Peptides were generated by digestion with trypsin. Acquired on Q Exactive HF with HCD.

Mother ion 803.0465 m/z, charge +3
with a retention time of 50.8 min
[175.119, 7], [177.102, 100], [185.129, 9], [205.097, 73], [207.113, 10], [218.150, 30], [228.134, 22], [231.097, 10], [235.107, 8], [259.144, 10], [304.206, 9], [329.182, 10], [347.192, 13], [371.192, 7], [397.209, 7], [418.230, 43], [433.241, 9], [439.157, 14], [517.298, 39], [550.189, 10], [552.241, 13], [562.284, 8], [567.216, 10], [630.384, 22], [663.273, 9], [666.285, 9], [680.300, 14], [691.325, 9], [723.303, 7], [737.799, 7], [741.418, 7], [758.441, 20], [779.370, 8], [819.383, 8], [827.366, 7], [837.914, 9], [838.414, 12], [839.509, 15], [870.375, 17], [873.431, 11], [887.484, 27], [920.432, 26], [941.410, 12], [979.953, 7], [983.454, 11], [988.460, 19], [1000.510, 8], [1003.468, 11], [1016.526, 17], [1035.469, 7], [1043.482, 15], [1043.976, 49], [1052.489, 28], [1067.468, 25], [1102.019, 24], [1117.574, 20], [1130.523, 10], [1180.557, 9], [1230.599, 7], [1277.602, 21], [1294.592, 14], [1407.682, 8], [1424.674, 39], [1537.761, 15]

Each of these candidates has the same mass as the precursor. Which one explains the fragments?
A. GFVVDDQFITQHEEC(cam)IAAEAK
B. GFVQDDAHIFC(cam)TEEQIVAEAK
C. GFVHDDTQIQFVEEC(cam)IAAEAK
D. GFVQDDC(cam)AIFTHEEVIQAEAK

Option B, GFVQDDAHIFC(cam)TEEQIVAEAK. A count of matched b and y ions gives 6 for A, 21 for B, 6 for C and 11 for D.

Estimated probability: 0.99
Annotation:
a2: 177.102
b2: 205.097
y2: 218.150
int(VQ): 228.134
int(TE): 231.097
y3-H2O: 329.182
y3: 347.192
int(EQI): 371.192
y4: 418.230
int(DDAH): 439.157
y5: 517.298
y6: 630.384
y7-NH3: 741.418
y7: 758.441
y14++: 837.914
y14++ isotope: 838.414
b8: 870.375
y15++: 873.431
y8: 887.484
y17-NH3++: 979.953
b9: 983.454
y17++: 988.460
y9: 1016.526
y18-H2O++: 1043.482
y18-NH3++: 1043.976
y18++: 1052.489
y19++: 1102.019
y10: 1117.574
b10: 1130.523
y11: 1277.602
y12: 1424.674
y13: 1537.761
Further peaks fit a co-eluting peptide: LATELTGWQINIM(ox)TQEESAQK (3+), giving b2 185.129, y4 433.241, y5 562.284, y6 691.325, y7 819.383, y8 920.432, b9 1000.510, y9 1067.468, y10 1180.557, y11 1294.592, y12 1407.682